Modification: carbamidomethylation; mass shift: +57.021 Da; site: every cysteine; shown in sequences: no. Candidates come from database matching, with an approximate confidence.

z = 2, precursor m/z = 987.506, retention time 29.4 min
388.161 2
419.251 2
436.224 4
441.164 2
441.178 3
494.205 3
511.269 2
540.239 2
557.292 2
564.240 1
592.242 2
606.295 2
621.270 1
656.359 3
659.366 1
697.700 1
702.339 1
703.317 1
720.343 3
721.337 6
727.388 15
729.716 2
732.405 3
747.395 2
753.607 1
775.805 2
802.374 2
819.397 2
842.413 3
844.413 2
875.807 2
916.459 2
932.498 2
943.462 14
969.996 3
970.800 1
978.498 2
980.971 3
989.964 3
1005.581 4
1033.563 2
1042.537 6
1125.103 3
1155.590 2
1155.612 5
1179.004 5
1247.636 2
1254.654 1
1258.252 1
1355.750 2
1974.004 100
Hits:
1. GYQGSQVVIVTN(+0.98)ATHGVSR | fairly high
Chemical formula: C84H136N26O29; Theoretical neutral mass: 1972.9967 Da; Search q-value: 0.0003; Precursor neutral mass: 1972.997 Da; Residues whose order the peaks leave open: G1-Q6, T14-R19
Peak assignments:
ion	m/z
b4-H2O	388.161
b6	621.270
y6	656.359
b7-H2O	702.339
b7-NH3	703.317
b7	720.343
y7	727.388
y14-H2O²⁺	732.405
b8-NH3	802.374
b8	819.397
y8	842.413
b9	932.498
y9	943.462
prec-H2O²⁺	978.498
y10	1042.537
y11	1155.612
b12	1247.636

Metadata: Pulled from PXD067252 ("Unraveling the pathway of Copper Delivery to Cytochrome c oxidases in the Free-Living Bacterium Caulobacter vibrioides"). Source organism: Caulobacter vibrioides NA1000. Experimental condition: strain: NA1000; material: whole cells. Proteins were proteolysed with trypsin. The instrument used was timsTOF Pro.